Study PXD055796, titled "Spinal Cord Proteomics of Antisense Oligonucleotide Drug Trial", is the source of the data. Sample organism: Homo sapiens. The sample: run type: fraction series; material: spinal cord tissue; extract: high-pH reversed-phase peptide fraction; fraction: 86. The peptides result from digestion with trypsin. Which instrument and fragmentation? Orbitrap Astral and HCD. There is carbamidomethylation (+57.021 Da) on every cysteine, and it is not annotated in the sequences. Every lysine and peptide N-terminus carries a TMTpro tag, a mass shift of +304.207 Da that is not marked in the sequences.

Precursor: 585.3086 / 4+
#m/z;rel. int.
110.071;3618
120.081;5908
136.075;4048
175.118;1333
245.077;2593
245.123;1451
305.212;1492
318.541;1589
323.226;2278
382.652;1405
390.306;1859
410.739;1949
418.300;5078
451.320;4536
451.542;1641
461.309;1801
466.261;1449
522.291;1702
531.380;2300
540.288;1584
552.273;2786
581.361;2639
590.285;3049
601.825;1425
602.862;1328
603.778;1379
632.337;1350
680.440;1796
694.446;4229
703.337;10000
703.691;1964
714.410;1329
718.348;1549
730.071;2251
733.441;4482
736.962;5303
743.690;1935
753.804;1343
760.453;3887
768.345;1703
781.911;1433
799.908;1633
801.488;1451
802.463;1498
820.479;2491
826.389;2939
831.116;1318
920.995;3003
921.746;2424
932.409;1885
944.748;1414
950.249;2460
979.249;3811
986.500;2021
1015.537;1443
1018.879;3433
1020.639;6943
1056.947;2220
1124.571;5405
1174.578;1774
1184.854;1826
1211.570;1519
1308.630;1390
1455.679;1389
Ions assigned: F immonium at 120.081, y1 at 175.118, y2-NH3 at 245.123, cleaved tag at 305.212, a1 at 390.306, b1 at 418.300, b2 at 531.380, y5 at 590.285, y13(2+) at 703.337, y6 at 718.348, b4 at 733.441, b5-H2O at 802.463, b5 at 820.479, y11 at 1211.570, y12 at 1308.630
Candidate sequences:
1) LLSDSLPPSTGTFQEAQSR, 99%
Chemical formula: C95[13C]7H165N25[15N]2O35
Error: -3.6 ppm
Explained intensity: 28%
Species: Homo sapiens
Observed mass: 2337.205 Da